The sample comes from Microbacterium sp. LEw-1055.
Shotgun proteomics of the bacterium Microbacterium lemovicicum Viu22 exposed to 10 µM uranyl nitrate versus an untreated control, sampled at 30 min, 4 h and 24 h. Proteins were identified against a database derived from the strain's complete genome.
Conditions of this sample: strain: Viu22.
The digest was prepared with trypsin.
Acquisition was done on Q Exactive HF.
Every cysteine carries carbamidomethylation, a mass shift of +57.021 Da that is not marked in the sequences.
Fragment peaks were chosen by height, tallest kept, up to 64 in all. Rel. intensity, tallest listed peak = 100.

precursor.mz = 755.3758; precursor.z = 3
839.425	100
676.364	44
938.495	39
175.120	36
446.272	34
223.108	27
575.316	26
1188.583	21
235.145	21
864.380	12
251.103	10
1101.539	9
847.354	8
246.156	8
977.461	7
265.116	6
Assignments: 175.120 [y1 +R], 246.156 [y2 +A], 446.272 [y4 +SL], 575.316 [y5 +E], 676.364 [y6 +T], 839.425 [y7 +Y], 938.495 [y8 +V], 1188.583 [y10 +SY], 864.380 [b8], 977.461 [b9 +L], 847.354 [b8-NH3], 223.108 [int. SY-CO], 251.103 [int. SY], 265.116 [int. YT]
Proposed peptides:
#1 LANDTEYGLVSYVYTESLAR	0.99
Modifications: none | Chemical formula: C101H154N24O35 | Monoisotopic mass: 2263.1008 Da | Explained intensity: 93% | Backbone bonds with an ion: 10 of 19